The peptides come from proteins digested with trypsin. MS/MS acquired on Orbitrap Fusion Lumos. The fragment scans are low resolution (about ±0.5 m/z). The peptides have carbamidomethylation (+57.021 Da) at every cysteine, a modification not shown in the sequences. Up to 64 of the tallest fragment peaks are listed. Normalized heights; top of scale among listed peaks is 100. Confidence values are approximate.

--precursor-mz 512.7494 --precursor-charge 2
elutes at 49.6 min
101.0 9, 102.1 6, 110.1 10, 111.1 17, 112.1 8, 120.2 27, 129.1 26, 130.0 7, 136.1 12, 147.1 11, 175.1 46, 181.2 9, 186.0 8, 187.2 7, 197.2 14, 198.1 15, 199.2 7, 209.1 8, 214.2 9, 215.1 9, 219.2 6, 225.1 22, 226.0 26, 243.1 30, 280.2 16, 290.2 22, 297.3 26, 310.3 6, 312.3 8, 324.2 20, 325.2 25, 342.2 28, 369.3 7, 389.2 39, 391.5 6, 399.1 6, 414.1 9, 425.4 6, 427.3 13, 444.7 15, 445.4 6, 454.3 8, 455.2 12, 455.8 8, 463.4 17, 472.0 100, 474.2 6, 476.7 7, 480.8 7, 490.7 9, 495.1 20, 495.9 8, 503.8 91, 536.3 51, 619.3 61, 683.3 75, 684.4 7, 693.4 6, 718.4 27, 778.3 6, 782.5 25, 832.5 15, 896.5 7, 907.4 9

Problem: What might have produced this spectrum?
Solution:
1) QNVFM(ox)VDR: very strong, 99%

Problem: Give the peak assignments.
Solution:
mz,ion
503.8,precursor-H2O++
683.3,y5
619.3,b5-NH3
536.3,y4
175.1,y1
389.2,y3
243.1,b2
342.2,b3 or y5++
718.4,b6-NH3
120.2,immonium F
226.0,b2-NH3
325.2,b3-NH3
782.5,y6
290.2,y2
225.1,b2-H2O
324.2,b3-H2O
832.5,b7-H2O
215.1,a2
101.0,a1
684.4,y5 isotope
896.5,y7

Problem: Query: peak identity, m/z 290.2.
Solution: That's y2 at m/z 290.2, in other words the last 2 residues (DR), charge 1+.

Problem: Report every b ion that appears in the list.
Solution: b2.

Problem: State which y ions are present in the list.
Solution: y1, y2, y3, y4, y5, y6 and y7.

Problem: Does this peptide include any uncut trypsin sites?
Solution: None were missed.